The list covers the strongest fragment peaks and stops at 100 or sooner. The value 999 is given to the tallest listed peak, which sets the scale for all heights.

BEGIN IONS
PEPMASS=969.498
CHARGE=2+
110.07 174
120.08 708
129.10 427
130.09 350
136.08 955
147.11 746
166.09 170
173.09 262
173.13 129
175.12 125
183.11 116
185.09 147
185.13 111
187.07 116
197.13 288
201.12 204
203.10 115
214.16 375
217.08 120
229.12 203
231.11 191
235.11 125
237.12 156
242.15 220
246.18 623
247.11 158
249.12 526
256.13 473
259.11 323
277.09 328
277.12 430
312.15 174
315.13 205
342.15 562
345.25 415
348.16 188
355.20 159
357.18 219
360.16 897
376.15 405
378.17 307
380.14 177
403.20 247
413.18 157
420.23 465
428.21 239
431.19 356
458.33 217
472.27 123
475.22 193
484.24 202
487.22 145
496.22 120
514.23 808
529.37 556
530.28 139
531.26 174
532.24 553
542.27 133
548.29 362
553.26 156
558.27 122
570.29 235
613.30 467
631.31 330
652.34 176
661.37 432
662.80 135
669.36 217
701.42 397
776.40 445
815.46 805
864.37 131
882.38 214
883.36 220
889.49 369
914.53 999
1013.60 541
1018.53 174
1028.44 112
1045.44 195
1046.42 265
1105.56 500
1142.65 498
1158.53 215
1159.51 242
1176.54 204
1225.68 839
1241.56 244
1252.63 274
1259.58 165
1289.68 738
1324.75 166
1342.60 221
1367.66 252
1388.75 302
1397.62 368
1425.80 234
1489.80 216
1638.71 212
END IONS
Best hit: EFTATVM(ox)EVVNGDALVVK - firm
Formula: C85H140N20O29S
Theoretical neutral mass: 1936.9816 Da
Bonds covered: 15 of 17
Order taken from the database: E1-F2, G12-D13
Labelled peaks:
* 147.11 = y1
* 246.18 = y2
* 345.25 = y3
* 458.33 = y4
* 529.37 = y5
* 701.42 = y7
* 815.46 = y8
* 914.53 = y9
* 1013.60 = y10
* 1142.65 = y11
* 1289.68 = y12
* 1388.75 = y13
* 1489.80 = y14
* 277.12 = b2
* 378.17 = b3
* 129.10 = y1-18
* 130.09 = y1-17
* 1225.68 = y12-64
* 1324.75 = y13-64
* 1425.80 = y14-64
* 259.11 = b2-18
* 360.16 = b3-18
* 431.19 = b4-18
* 532.24 = b5-18
* 631.31 = b6-18
* 249.12 = a2
* 348.16 = TVM(ox) internal
* 357.18 = GDAL internal
* 376.15 = VM(ox)E internal
* 475.22 = VM(ox)EV internal
* 120.08 = imm. F

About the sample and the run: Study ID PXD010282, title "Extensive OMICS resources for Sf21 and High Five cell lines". Species in the dataset: Spodoptera frugiperda and Trichoplusia ni. Sample conditions: strain: Sf21; material: cells; extract: tryptic peptides, high pH reversed-phase prefractionated; method: MaxQuant Andromeda peak list, HCD FTMS. Protease: trypsin. Charge deconvolution was applied to those fragments whose charge was readable.